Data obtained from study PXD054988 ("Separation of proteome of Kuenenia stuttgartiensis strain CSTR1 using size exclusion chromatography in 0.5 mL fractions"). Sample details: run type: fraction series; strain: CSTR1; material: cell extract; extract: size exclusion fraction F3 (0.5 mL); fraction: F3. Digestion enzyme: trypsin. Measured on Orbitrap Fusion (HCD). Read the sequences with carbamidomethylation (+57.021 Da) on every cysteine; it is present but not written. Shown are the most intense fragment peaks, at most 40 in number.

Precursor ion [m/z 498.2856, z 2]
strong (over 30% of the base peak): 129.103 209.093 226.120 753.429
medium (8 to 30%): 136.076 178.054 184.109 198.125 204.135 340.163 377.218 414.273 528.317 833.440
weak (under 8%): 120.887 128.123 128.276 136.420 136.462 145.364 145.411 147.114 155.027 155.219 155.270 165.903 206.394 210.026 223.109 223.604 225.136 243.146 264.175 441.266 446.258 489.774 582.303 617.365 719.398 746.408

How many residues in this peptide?
Residue count: 9.

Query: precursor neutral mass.
That works out to 994.557 Da: (m/z − 1.00728) × 2.

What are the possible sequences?
1. NKPQNPLGK (prob. 99%)

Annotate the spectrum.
[(147.114, "y1 +K"), (204.135, "y2 +G"), (414.273, "y4 +PL"), (528.317, "y5 +N"), (753.429, "y7 +PQ"), (377.218, "y7++"), (441.266, "y8++ +K"), (243.146, "b2 +NK"), (582.303, "b5 +PQN"), (129.103, "y1-H2O"), (225.136, "b2-H2O"), (226.120, "b2-NH3"), (489.774, "parent-NH3++"), (340.163, "internal-PQN")]

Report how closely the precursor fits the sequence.
The computed m/z is 498.2853; the error is therefore +0.7 ppm.

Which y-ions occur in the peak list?
y1, y2, y4, y5, y7 and y8.